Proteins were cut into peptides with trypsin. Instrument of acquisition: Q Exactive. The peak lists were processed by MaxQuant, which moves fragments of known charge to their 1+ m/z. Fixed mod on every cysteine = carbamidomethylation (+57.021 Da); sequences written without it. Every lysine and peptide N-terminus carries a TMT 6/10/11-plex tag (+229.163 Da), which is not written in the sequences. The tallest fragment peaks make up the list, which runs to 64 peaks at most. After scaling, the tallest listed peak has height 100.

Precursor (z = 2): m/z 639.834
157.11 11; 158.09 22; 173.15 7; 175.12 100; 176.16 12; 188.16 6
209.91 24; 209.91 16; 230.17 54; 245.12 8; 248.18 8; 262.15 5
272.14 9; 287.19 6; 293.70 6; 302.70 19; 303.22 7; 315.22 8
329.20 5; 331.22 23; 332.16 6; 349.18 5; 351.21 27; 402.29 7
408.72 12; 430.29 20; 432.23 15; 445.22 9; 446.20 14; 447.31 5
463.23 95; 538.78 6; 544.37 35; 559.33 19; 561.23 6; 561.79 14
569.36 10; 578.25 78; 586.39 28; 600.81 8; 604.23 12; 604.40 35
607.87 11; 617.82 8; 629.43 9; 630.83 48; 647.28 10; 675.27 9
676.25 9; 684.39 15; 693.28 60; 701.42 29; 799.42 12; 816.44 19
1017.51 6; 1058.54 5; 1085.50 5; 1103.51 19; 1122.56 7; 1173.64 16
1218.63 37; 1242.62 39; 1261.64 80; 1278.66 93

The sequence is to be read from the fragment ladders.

The precursor ion (m/z 639.834, charge 2+) has a neutral mass of 1277.653 Da.

With water plus a proton (19.018) as the starting point, the y ladder from the C-terminus reads:
y1 175.12: +156.10 = R
y2 262.15: +87.03 = S
y3 349.18: +87.03 = S
y4 463.23: +114.05 = N
y5 578.25: +115.02 = D
y6 693.28: +115.03 = maybe D
Between the last y ion and the whole peptide (MH+): 585.38 = an unresolved gap

b ladder as read from the N-terminus, with a proton (1.007) as the base:
b1 331.22: +330.21 = T with the terminal +229.16
b2 430.29: +99.07 = V
b3 586.39: +156.10 = R
b4 701.42: +115.03 = maybe D
b5 816.44: +115.02 = D
b7 1017.51: +201.07 = a mass that would fit N + S
From: last b ion; to: whole peptide (MH+ - H2O); difference: 243.14 = a mass that would fit R + S

Reading, N- to C-terminus: TVR{115.03}DNSSR (unresolved stretches are given as masses).

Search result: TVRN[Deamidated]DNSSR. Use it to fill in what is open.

- N[Deamidated]: calculated 115.027, observed 115.03
Calculated mass 1277.653 Da; observed 1277.653 Da.

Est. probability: 99%
Assigned peaks:
* 157.11 = y1-H2O
* 158.09 = y1-NH3
* 175.12 = y1
* 230.17 = intact tag
* 245.12 = y2-NH3
* 262.15 = y2
* 272.14 = RN[Deamidated] internal
* 303.22 = a1
* 331.22 = b1
* 332.16 = y3-NH3
* 349.18 = y3
* 351.21 = b4 2+
* 402.29 = a2
* 408.72 = b5 2+
* 430.29 = b2
* 445.22 = y4-H2O
* 446.20 = y4-NH3
* 463.23 = y4
* 561.23 = y5-NH3
* 569.36 = b3-NH3
* 578.25 = y5
* 586.39 = b3
* 630.83 = prec-H2O 2+
* 675.27 = y6-H2O
* 676.25 = y6-NH3
* 684.39 = b4-NH3
* 693.28 = y6
* 701.42 = b4
* 799.42 = b5-NH3
* 816.44 = b5
* 1017.51 = b7
* 1278.66 = prec